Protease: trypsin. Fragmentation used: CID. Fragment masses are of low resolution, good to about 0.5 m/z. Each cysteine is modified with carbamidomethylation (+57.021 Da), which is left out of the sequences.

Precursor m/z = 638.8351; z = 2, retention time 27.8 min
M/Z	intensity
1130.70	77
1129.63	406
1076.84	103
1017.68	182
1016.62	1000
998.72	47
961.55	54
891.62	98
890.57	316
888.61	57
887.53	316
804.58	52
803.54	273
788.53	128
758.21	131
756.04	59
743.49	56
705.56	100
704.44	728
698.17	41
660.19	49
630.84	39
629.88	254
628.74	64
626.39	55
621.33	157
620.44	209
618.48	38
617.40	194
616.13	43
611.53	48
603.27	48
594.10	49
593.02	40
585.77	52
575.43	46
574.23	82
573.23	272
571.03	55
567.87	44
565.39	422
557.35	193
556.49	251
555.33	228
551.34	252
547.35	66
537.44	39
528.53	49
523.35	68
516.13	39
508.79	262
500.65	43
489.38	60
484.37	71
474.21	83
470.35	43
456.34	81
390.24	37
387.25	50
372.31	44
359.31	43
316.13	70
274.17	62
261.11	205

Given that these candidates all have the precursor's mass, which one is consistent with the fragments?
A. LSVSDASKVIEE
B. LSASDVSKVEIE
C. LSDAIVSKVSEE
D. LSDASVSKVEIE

Selected: D, LSDASVSKVEIE. Totals of matched b and y ions: 14 for A, 17 for B, 8 for C and 20 for D.

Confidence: 0.99
Assigned peaks:
y2: 261.11
y3: 390.24
y4: 489.38
y5: 617.40
y6: 704.44
y7: 803.54
y8: 890.57
y9: 961.55
b3: 316.13
b4: 387.25
b5: 474.21
b8: 788.53
b9: 887.53
b10: 1016.62
b10^2+: 508.79
b11: 1129.63
b11^2+: 565.39
y3-18: 372.31
b5-18: 456.34
b6-18: 555.33
a4: 359.31
parent-18^2+: 629.88
y5 isotope: 618.48
y6 isotope: 705.56
y7 isotope: 804.58
b9 isotope: 888.61
y8 isotope: 891.62
b10 isotope: 1017.68
b11 isotope: 1130.70